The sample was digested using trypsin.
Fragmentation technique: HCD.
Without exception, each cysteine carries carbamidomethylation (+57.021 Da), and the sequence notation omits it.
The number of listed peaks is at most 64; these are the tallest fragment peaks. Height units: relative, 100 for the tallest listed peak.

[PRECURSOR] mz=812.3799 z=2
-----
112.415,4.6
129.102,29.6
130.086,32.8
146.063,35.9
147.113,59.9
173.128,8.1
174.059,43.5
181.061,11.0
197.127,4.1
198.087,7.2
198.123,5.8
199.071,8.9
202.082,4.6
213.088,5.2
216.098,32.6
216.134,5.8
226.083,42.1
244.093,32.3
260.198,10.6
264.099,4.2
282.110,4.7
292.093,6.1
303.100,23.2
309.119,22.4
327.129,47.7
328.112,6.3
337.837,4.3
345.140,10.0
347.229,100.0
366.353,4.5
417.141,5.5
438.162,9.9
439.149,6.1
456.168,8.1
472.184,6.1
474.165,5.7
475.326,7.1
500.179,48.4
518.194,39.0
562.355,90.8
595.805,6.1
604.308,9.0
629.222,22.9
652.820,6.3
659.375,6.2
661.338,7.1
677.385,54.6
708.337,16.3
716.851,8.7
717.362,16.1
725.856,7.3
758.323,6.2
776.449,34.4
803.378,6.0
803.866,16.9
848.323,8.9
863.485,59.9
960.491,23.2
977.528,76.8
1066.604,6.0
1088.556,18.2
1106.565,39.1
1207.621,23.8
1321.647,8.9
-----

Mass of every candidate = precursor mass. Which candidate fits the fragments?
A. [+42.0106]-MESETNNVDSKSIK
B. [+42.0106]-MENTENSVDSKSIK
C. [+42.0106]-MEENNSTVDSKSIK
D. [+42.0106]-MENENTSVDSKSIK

Answer: B
How many b and y ions match? 13 for A, 20 for B, 13 for C and 17 for D.

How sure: firm
Peak labels: y1 at 147.113 | y2 at 260.198 | y3 at 347.229 | y4 at 475.326 | y5 at 562.355 | y6 at 677.385 | y7 at 776.449 | y8 at 863.485 | y9 at 977.528 | y10 at 1106.565 | y11 at 1207.621 | y11++ at 604.308 | y12 at 1321.647 | y12++ at 661.338 | y13++ at 725.856 | b1 at 174.059 | b2 at 303.100 | b3 at 417.141 | b4 at 518.194 | b7 at 848.323 | y1-H2O at 129.102 | y1-NH3 at 130.086 | y6-H2O at 659.375 | y9-NH3 at 960.491 | y10-H2O at 1088.556 | y11-NH3++ at 595.805 | y12-NH3++ at 652.820 | y13-H2O++ at 716.851 | b4-H2O at 500.179 | b5-H2O at 629.222 | a1 at 146.063 | precursor-H2O++ at 803.378 | precursor-NH3++ at 803.866 | internal NT-H2O at 198.087 | internal SK-H2O at 198.123 | internal NS at 202.082 | internal NT at 216.098 | internal SK at 216.134 | internal EN-H2O at 226.083 | internal EN at 244.093 | internal ENT-H2O at 327.129 | internal ENT at 345.140